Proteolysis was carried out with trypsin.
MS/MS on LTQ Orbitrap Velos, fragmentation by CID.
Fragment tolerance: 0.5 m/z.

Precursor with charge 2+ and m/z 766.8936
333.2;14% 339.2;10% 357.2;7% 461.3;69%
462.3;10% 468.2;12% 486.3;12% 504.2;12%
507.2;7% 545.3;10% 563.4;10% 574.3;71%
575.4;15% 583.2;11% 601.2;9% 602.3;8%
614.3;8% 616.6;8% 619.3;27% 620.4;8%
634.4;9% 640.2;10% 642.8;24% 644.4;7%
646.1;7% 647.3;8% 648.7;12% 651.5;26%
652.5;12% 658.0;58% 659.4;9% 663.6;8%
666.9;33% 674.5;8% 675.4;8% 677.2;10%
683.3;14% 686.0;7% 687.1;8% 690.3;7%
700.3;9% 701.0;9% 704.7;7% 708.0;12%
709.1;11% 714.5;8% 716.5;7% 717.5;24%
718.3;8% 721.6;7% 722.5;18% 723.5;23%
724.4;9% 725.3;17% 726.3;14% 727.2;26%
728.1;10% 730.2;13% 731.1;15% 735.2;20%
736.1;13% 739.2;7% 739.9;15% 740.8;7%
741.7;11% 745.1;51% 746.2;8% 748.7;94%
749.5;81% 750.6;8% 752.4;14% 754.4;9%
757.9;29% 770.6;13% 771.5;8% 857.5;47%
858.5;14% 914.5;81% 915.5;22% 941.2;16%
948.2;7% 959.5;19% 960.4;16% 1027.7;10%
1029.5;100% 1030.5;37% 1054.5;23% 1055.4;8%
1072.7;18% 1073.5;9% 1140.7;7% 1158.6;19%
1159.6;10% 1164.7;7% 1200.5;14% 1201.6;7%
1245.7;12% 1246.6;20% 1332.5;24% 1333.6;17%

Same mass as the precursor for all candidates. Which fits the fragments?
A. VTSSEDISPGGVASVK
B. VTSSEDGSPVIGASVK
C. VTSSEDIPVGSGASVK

VTSSEDGSPVIGASVK, listed as B.

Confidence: confident
Assigned peaks: y3+ = 333.2, b4-H2O+ = 357.2, y5+ = 461.3, y5+ 13C = 462.3, b5+ = 504.2, y6+ = 574.3, y6+ 13C = 575.4, b6-H2O+ = 601.2, y13-H2O++ = 614.3, b6+ = 619.3, b6+ 13C = 620.4, y14-H2O++ = 658.0, y14++ = 666.9, y15++ = 717.5, y8-H2O+ = 752.4, p-H2O++ = 757.9, y8+ = 770.6, y8+ 13C = 771.5, y9+ = 857.5, y9+ 13C = 858.5, y10+ = 914.5, y10+ 13C = 915.5, b10+ = 959.5, y11+ = 1029.5, y11+ 13C = 1030.5, b11-H2O+ = 1054.5, b11-H2O+ 13C = 1055.4, y12-H2O+ = 1140.7, y12+ = 1158.6, y12+ 13C = 1159.6, b13+ = 1200.5, b13+ 13C = 1201.6, y13+ = 1245.7, y14+ = 1332.5, y14+ 13C = 1333.6